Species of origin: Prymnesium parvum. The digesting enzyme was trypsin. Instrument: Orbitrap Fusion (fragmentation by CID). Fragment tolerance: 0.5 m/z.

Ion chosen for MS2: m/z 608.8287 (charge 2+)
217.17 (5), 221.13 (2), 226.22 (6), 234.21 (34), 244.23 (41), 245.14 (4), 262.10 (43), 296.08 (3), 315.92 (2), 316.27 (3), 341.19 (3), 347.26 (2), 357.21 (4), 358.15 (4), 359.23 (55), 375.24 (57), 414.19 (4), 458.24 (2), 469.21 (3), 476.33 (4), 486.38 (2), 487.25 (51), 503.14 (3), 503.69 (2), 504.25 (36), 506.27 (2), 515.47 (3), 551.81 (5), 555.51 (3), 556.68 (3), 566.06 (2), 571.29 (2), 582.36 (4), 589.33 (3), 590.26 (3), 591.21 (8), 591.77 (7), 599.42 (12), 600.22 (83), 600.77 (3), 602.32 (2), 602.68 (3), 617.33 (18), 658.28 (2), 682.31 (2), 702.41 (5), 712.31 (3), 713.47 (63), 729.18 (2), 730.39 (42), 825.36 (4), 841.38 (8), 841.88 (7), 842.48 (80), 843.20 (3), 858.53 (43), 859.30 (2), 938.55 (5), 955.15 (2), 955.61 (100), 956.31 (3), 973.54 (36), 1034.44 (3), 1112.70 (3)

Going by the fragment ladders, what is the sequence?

With m/z 608.8287 and charge 2+, the precursor has a neutral mass of 1215.643 Da.

Take water plus a proton (19.018) as the start and read the y series from the C-terminus:
y2 244.23: +225.21 = maybe K/Q + P; order not shown
y3 359.23: +115.00 = D
y4 487.25: +128.02 = K/Q
y6 713.47: +226.22 = maybe E + P, or L/I + L/I; order not shown
y7 842.48: +129.01 = E
y8 955.61: +113.13 = L/I
Final y -> MH+: 261.04 = maybe C(+57.02) + T, or F + N, or M(+15.99) + N; order not shown

b series | from N-terminus | start H+ (1.007):
b2 262.10: +261.09 = maybe C(+57.02) + T, or F + N, or M(+15.99) + N; order not shown
b3 375.24: +113.14 = L/I
b4 504.25: +129.01 = E
b5 617.33: +113.08 = L/I
b6 730.39: +113.06 = L/I
b7 858.53: +128.14 = K/Q
b8 973.54: +115.01 = D
The last b ion falls 225.10 short of MH+ minus water, which corresponds to maybe K/Q + P; order not shown

That gives (261.09 Da)LELL(K/Q)D(225.21 Da); these steps do not settle the rest. L = Leu or Ile.

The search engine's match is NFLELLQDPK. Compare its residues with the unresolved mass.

The gap of 261.09 is NF, calculated 261.111.
The gap of 225.21 is PK, calculated 225.148.
Peptide mass: 1215.650 Da (calculated).

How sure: confident
Fragment ions:
- y2-H2O, 226.22
- a2, 234.21
- y2, 244.23
- b2, 262.10
- y3-H2O, 341.19
- a3, 347.26
- y3, 359.23
- b3, 375.24
- a4, 476.33
- b4-H2O, 486.38
- y4, 487.25
- b4, 504.25
- y9++, 551.81
- y5-H2O, 582.36
- a5, 589.33
- b5-H2O, 599.42
- b5, 617.33
- a6, 702.41
- y6, 713.47
- b6, 730.39
- b7-NH3, 841.38
- y7, 842.48
- b7, 858.53
- y8-NH3, 938.55
- y8, 955.61
- b8, 973.54